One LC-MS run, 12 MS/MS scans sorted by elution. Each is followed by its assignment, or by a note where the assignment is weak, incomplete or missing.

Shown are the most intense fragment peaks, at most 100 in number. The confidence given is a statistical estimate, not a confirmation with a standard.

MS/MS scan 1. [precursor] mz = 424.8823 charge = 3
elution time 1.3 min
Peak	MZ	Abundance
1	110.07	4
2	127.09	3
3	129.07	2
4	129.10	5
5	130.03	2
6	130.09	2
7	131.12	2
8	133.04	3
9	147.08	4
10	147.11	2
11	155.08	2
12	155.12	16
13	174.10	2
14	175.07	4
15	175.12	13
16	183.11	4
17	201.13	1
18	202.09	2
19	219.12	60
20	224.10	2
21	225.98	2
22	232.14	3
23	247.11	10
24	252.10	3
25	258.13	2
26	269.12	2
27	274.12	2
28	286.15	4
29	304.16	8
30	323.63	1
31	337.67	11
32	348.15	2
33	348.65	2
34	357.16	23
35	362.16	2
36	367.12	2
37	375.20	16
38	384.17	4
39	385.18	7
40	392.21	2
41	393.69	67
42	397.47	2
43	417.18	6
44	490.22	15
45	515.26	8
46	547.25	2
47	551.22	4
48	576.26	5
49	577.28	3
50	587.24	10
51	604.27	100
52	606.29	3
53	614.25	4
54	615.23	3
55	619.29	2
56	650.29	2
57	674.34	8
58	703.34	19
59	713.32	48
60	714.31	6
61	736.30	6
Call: AFVTVHGADAER
Confidence in the match: low
Assignments: y1 at 175.12, y2 at 304.16, y3 at 375.20, y4 at 490.22, b2 at 219.12, b8++ at 392.21, y2-H2O at 286.15, imm H at 110.07

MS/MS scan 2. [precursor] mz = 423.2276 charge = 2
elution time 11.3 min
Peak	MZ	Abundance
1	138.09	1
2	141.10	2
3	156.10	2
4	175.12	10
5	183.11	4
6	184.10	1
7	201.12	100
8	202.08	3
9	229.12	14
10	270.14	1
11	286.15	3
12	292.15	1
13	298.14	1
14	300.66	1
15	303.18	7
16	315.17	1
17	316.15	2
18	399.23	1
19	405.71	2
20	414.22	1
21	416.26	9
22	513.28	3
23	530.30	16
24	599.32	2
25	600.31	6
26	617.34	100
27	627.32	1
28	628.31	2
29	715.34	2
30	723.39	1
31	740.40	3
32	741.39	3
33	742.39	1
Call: DLSNLQR
Confidence in the match: high
Modified residues: none | Calculated monoisotopic mass: 844.4403 Da
Assignments: y1 at 175.12, y2 at 303.18, y3 at 416.26, y4 at 530.30, y5 at 617.34, b2 at 229.12, b3 at 316.15, y2-NH3 at 286.15, y3-NH3 at 399.23, y4-NH3 at 513.28, y5-NH3 at 600.31, y5-NH3++ at 300.66, b3-H2O at 298.14, a2 at 201.12, precursor-H2O++ at 414.22, internal-SN at 202.08, internal-LSN at 315.17

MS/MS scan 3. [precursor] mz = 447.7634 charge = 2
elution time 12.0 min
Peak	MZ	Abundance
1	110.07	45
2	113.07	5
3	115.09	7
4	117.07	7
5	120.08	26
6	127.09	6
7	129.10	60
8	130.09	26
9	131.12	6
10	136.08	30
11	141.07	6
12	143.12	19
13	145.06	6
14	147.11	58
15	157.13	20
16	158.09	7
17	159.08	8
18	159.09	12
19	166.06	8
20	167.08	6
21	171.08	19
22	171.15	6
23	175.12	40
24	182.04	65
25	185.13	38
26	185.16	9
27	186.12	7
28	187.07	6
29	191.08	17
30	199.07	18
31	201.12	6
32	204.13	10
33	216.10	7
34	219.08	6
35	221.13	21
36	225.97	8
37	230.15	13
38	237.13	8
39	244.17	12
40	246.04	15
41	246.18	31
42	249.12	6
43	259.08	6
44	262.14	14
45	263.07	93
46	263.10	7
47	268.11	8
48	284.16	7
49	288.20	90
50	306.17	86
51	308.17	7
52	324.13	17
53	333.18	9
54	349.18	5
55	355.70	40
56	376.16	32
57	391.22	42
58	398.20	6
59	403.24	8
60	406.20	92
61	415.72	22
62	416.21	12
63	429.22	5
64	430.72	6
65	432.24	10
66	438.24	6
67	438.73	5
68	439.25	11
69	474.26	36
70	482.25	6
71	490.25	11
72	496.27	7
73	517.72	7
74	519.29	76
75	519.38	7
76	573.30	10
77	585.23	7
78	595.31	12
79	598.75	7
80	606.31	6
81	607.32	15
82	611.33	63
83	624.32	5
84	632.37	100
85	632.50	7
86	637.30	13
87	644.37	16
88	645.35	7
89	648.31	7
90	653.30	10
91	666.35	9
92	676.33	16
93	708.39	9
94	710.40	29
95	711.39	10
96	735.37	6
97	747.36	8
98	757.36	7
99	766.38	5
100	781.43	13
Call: LAVHADLR
Confidence in the match: very high
Modified residues: none | Calculated monoisotopic mass: 893.5083 Da
Assignments: y1 at 175.12, y2 at 288.20, y3 at 403.24, y4 at 474.26, y5 at 611.33, y5++ at 306.17, y6 at 710.40, y6++ at 355.70, y7 at 781.43, y7++ at 391.22, b2 at 185.13, b6 at 607.32, y1-NH3 at 158.09, a2 at 157.13, precursor-NH3++ at 439.25, internal-AVH at 308.17, internal-HAD at 324.13, imm H at 110.07
Probably co-isolated: DM[Oxidation]LLGSSR (2+, m/z 447.72): b2 at 263.07, y3 at 349.18, b3 at 376.16, y4 at 406.20, y5 at 519.29, y6 at 632.37

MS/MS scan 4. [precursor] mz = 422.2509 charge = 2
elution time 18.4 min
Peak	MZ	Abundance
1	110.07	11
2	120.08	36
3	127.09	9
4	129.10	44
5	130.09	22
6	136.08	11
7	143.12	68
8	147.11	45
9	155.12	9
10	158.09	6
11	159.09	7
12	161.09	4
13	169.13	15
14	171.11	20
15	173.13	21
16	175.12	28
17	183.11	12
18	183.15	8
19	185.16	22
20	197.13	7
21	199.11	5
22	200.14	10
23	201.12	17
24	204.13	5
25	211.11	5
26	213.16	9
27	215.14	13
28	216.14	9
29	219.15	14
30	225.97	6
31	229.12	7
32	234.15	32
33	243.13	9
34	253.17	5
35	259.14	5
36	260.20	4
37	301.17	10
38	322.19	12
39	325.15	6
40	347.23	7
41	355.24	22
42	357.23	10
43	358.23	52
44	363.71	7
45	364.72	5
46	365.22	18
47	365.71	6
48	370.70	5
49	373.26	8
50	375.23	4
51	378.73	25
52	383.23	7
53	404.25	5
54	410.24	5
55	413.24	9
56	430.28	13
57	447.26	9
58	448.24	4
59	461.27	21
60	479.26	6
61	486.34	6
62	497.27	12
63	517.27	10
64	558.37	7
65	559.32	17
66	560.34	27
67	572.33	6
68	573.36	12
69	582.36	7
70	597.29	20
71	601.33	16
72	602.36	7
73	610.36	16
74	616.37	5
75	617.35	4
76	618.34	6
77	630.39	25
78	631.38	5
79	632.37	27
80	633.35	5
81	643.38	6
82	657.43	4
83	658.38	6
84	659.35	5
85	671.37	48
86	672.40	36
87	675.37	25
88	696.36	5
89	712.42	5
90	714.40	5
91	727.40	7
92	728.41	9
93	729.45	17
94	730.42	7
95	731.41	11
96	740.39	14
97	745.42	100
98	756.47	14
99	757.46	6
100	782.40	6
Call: IPTANVTK
Confidence in the match: low
Other candidates: LQPASLSK, very low
More than one peptide fits the precursor and some of the fragments.
Assignments (best match): y1 at 147.11, y3 at 347.23, y4 at 461.27, y6 at 633.35, y7 at 730.42, y7++ at 365.71, b4 at 383.23, b5 at 497.27, y1-H2O at 129.10, y1-NH3 at 130.09, b4-H2O at 365.22, b5-H2O at 479.26, a2 at 183.15, a4 at 355.24, precursor-H2O++ at 413.24

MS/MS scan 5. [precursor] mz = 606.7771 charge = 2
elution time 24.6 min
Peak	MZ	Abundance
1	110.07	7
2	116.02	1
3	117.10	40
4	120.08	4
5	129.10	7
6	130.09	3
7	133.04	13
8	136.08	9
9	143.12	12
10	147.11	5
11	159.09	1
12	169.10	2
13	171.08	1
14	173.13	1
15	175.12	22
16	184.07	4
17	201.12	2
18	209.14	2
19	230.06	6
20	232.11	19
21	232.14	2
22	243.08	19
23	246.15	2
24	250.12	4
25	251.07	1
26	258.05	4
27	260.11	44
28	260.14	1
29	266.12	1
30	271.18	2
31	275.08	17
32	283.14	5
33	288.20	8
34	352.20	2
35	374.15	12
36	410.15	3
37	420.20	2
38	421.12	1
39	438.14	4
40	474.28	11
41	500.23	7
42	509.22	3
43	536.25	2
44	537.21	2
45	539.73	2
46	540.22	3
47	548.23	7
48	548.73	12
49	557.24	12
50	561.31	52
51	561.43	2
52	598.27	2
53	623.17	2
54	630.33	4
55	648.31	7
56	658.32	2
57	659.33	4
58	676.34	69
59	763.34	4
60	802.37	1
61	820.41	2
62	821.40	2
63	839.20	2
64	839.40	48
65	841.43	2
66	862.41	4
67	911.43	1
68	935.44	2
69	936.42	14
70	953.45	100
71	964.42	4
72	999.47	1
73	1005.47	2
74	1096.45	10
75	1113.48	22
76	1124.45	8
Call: unassigned

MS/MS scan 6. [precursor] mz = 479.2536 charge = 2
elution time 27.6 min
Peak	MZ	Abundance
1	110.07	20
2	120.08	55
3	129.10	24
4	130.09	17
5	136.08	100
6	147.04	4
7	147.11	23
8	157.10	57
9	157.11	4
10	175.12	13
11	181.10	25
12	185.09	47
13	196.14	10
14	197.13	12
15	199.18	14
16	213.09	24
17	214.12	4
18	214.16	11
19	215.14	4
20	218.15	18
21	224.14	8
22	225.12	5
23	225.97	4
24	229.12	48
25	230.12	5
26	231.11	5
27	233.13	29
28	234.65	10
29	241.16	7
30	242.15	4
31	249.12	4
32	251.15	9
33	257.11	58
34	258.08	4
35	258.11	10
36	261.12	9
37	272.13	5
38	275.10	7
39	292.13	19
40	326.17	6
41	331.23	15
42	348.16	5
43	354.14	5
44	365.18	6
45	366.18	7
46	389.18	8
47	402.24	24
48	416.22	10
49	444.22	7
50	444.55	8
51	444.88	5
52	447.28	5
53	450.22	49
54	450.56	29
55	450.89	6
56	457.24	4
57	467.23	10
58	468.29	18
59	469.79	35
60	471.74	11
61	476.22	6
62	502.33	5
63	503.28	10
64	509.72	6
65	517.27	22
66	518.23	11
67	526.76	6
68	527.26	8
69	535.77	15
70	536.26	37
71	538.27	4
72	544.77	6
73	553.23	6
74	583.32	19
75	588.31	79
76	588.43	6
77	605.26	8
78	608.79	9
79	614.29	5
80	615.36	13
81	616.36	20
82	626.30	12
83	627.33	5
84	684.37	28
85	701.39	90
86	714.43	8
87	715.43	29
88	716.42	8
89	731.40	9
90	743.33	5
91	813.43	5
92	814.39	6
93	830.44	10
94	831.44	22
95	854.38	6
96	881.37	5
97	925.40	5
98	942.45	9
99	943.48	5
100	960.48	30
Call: [Acetyl]-VDWSPIAK
Confidence in the match: very low
Assignments: y1 at 147.11, y2 at 218.15, y3 at 331.23, y6 at 701.39, b2 at 257.11, y1-H2O at 129.10, y1-NH3 at 130.09, y6-NH3 at 684.37, a2 at 229.12
Probably co-isolated: SPYQEFTDHLAK (3+, m/z 479.23): b2 at 185.09, b3 at 348.16, y4 at 468.29, b4 at 476.22, y5 at 583.32, b5 at 605.26, y7 at 831.44, y8 at 960.48

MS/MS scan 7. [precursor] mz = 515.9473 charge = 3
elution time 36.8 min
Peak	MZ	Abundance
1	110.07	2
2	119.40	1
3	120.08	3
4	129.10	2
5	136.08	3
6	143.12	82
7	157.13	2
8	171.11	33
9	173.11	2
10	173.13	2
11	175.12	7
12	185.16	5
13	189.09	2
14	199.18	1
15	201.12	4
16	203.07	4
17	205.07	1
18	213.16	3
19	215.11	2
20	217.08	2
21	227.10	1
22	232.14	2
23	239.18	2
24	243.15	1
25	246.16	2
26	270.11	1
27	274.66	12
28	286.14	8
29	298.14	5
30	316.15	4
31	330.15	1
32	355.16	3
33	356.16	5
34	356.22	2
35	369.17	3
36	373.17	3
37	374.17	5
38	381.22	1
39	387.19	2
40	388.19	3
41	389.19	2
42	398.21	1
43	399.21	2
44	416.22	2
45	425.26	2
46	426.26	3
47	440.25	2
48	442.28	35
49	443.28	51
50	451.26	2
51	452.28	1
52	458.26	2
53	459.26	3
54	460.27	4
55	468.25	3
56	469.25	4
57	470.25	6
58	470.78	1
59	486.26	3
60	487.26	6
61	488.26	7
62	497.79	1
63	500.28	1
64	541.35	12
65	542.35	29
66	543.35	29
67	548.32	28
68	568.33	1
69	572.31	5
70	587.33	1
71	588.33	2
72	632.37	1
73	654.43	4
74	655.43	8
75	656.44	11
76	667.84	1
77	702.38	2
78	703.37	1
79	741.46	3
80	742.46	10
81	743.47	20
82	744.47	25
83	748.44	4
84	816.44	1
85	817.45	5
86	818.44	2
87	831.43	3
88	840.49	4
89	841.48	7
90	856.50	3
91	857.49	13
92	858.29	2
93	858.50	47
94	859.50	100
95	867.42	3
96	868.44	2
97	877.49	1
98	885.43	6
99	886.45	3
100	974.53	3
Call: SENKIPESIPYLR
Confidence in the match: high
Modified residues: none | Calculated monoisotopic mass: 1544.8199 Da
Assignments: y1 at 175.12, y3 at 451.26, y4 at 548.32, y4++ at 274.66, y6 at 748.44, y7 at 877.49, y8 at 974.53, b2 at 217.08, b5 at 572.31, b8 at 885.43, b8-H2O at 867.42, a2 at 189.09, imm Y at 136.08

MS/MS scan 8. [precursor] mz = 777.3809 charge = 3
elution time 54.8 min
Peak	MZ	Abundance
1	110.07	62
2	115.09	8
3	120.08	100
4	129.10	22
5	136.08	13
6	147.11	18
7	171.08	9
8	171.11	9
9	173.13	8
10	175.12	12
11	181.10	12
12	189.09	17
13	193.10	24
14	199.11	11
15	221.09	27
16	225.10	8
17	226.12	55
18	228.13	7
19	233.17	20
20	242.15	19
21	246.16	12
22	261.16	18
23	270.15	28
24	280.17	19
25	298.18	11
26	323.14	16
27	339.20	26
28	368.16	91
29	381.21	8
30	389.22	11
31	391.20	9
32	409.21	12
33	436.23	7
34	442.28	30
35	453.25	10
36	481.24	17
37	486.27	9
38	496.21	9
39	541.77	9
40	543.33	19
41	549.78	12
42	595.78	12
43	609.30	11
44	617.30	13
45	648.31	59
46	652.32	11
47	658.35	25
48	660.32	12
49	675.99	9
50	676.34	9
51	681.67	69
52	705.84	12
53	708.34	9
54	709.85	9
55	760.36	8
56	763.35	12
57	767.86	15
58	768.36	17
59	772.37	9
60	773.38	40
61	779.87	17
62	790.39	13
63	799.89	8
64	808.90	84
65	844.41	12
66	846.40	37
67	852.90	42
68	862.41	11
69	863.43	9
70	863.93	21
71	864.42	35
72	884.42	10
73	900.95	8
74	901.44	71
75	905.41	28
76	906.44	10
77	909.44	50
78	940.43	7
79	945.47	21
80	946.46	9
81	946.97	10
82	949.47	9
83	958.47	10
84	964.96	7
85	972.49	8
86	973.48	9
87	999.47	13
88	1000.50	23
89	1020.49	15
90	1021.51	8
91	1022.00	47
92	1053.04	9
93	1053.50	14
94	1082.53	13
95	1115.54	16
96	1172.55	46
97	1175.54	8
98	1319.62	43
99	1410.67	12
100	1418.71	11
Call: not identified

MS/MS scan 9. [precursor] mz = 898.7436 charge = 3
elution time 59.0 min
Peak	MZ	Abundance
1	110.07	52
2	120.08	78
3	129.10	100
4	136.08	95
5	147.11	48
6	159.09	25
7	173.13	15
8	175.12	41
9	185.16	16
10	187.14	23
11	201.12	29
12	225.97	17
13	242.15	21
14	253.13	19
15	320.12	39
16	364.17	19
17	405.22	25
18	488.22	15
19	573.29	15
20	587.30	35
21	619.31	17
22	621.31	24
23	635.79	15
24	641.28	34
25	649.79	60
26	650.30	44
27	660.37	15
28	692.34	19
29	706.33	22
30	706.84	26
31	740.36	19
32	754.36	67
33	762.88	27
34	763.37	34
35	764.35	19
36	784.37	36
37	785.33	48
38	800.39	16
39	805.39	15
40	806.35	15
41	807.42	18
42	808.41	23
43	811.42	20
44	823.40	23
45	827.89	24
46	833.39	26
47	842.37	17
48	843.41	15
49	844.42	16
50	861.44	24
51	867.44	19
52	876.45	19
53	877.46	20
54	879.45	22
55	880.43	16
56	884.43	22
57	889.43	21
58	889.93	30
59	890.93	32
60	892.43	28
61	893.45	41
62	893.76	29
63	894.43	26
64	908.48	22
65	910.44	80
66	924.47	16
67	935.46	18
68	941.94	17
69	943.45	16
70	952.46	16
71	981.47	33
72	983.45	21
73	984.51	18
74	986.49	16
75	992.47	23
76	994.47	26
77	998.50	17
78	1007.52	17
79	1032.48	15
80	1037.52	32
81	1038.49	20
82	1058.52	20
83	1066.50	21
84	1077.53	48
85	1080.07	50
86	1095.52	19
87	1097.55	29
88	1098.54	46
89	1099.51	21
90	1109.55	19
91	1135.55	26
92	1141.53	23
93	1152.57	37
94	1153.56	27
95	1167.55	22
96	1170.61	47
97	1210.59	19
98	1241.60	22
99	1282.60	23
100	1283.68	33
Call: FGDISVIEC[Carbamidomethyl]YGATEGNAGVINYC[Carbamidomethyl]GK
Confidence in the match: high
Modified residues: carbamidomethylation on C9 and carbamidomethylation on C23 | Calculated monoisotopic mass: 2693.2102 Da
Assignments: y1 at 147.11, y3 at 364.17, y5 at 641.28, y6 at 754.36, y8 at 910.44, y9 at 981.47, y10 at 1095.52, y11 at 1152.57, b3 at 320.12, b6 at 619.31, b8 at 861.44, y1-H2O at 129.10, imm F at 120.08, imm Y at 136.08

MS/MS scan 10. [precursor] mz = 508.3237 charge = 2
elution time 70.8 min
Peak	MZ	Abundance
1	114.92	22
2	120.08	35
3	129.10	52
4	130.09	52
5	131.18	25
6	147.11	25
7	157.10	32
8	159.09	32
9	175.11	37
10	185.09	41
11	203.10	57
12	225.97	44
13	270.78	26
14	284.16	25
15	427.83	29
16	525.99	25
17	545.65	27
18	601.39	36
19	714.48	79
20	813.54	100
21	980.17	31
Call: TTVLDLLIK
Confidence in the match: high
Modified residues: none | Calculated monoisotopic mass: 1014.6325 Da
Assignments: y1 at 147.11, y5 at 601.39, y6 at 714.48, y7 at 813.54, b2 at 203.10, y1-H2O at 129.10, y1-NH3 at 130.09, b2-H2O at 185.09, b3-H2O at 284.16, a2 at 175.11

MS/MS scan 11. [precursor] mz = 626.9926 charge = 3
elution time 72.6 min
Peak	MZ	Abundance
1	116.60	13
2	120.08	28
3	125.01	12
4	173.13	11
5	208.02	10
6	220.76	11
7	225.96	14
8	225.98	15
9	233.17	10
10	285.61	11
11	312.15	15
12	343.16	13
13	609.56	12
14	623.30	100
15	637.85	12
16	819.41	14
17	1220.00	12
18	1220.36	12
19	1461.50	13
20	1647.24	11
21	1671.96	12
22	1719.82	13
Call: not identified

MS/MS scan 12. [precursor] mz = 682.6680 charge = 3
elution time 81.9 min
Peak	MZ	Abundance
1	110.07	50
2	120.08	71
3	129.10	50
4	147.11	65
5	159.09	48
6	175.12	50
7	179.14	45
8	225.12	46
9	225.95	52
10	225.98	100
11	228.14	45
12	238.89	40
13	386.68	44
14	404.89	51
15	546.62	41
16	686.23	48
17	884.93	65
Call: unknown

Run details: This one is from Scophthalmus maximus. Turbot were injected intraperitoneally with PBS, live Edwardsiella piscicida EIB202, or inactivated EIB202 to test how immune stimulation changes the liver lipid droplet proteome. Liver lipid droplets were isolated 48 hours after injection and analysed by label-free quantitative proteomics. Liver homogenised in sucrose buffer, lipid droplets purified by ultracentrifugation and washing, proteins extracted; 4D label-free LC-MS/MS on Q Exactive HF. Conditions of this sample: material: liver lipid droplets; time: 48 hours post-injection; treatment: PBS injection (control). Digested with trypsin. For these measurements the instrument was Q Exactive HF and fragmentation was done by HCD.